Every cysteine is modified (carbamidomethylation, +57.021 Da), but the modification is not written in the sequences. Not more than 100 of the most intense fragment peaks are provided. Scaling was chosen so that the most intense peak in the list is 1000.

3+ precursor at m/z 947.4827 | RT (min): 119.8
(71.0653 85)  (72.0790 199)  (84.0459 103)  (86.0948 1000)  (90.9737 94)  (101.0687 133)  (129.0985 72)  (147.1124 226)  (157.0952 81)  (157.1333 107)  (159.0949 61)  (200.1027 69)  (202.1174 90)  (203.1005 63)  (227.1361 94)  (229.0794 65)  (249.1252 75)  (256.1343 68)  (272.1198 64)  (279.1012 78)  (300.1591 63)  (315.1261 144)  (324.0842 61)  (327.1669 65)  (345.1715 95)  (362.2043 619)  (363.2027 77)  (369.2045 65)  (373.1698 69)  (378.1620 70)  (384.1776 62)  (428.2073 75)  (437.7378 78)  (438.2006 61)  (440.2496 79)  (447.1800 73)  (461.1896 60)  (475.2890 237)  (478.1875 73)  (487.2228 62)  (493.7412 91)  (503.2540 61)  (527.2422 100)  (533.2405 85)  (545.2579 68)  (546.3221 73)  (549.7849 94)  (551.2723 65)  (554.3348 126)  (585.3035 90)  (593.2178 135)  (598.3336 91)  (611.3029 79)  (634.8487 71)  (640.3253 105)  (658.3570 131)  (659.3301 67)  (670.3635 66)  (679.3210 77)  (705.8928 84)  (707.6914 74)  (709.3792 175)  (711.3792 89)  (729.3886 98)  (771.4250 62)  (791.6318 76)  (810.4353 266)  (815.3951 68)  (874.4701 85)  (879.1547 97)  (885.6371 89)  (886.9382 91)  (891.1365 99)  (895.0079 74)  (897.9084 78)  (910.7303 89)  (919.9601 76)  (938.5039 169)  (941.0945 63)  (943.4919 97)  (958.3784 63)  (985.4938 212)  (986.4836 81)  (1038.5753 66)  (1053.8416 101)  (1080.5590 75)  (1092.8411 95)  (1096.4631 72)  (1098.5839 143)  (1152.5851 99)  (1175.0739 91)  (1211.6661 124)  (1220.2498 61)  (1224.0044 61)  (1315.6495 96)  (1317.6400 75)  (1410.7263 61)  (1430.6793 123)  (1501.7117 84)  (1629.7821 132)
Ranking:
- TTAAEALAQQLIGAADYDVQTYAISQK (prob. 0.99)
Modified residues: none
Chemical formula: C124H198N32O44
Cleavages seen: 18 of 26
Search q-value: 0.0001
Protein match: Small ribosomal subunit protein uS7 (rps7, I3R1G8)
Position in protein: 167-193
Taxon: Haloferax mediterranei
Neutral mass: 2839.426 Da
Stretches of unproven order: E5-A6, L7-A8, G13-A14, D18-V19, S25-Q26
Peak identities: immonium V 72.0790, immonium L/I 86.0948, y1 147.1124, int. AQ 200.1027, b2 203.1005, b4-H2O 327.1669, b4 345.1715, y3 362.2043, int. TAAE 373.1698, y4 475.2890, b6-H2O 527.2422, b6 545.2579, y5 546.3221, b7-H2O 640.3253, y6 709.3792, b8-H2O 711.3792, b8 729.3886, y7 810.4353, y15++ 815.3951, y17-NH3++ 919.9601, y8 938.5039, b10 985.4938, b11-H2O 1080.5590, b11 1098.5839, y10 1152.5851, b12 1211.6661, y11 1315.6495, y12 1430.6793, y13 1501.7117, y15 1629.7821

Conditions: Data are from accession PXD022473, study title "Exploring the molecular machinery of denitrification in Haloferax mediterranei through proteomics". Sample organism: Haloferax mediterranei ATCC 33500. Sample conditions: strain: R-4 (ATCC 33500); material: membrane fraction (detergent micelles); genotype: wild type; treatment: anaerobic with 50 mM nitrate (denitrifying); time: 6 days anaerobic incubation; medium: 20% salt water with 0.5% yeast extract; extract: Triton X-100 solubilised membrane proteins; method: reversed-phase peptide LC, positive ESI QTOF, Auto MS/MS. Protease: trypsin. MS2 fragmentation method: CID.